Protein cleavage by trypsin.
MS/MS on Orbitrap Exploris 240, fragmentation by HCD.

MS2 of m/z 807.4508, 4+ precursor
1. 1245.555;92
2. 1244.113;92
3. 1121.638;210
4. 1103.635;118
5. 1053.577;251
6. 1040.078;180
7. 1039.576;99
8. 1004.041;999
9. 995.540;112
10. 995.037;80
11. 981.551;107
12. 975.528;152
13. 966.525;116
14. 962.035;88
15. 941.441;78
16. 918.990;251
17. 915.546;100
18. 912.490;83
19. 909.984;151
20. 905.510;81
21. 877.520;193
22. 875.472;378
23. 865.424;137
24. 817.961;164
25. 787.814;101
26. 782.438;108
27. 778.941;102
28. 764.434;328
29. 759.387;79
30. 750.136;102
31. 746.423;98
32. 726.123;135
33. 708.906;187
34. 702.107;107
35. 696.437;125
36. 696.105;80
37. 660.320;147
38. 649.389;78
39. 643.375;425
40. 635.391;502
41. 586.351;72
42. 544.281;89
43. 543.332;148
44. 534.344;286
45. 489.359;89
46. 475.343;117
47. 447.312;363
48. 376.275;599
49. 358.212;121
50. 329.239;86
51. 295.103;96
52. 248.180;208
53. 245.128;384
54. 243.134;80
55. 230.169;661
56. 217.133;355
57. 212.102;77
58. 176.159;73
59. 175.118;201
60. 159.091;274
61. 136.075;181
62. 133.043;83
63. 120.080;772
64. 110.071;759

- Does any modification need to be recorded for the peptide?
  Yes, the following: a TMT 6/10/11-plex tag on the N-terminus, a TMT 6/10/11-plex tag on K8 and a TMT 6/10/11-plex tag on K24.

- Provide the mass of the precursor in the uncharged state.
  3225.774 Da, which is the difference m/z − 1.00728 multiplied by 4.

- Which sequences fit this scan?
    (+229.16)-VVDNTTAK(+229.16)EFADSLGVPFLETSAK(+229.16) - 99%

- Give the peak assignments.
  y(1)+ 376.275 | y(2)+ 447.312 | y(3)+ 534.344 | y(4)+ 635.391 | y(5)+ 764.434 | y(6)+ 877.520 | y(8)+ 1121.638 | b(1)+ 329.239 | b(3)+ 543.332 | b(9)++ 708.906 | b(10)++ 782.438 | b(11)++ 817.961 | b(12)++ 875.472 | b(13)++ 918.990 | b(14)++ 975.528 | b(15)++ 1004.041 | b(16)++ 1053.577 | y(5)-H2O+ 746.423 | y(8)-H2O+ 1103.635 | b(7)-H2O+ 912.490 | b(13)-H2O++ 909.984 | b(14)-H2O++ 966.525 | b(15)-H2O++ 995.037 | int PF-CO 217.133 | int LE 243.134 | int PF 245.128 | int PFL 358.212 | F immonium 120.080 | tag ion 230.169 | b(15)-H2O++ M+1 995.540

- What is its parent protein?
  Ras-related protein Rab-1B (Rab1b, Q9D1G1), residues 130 to 153.

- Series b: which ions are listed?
  b1, b3, b9, b10, b11, b12, b13, b14, b15 and b16.

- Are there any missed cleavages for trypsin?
  1, on the C-terminal side of K8.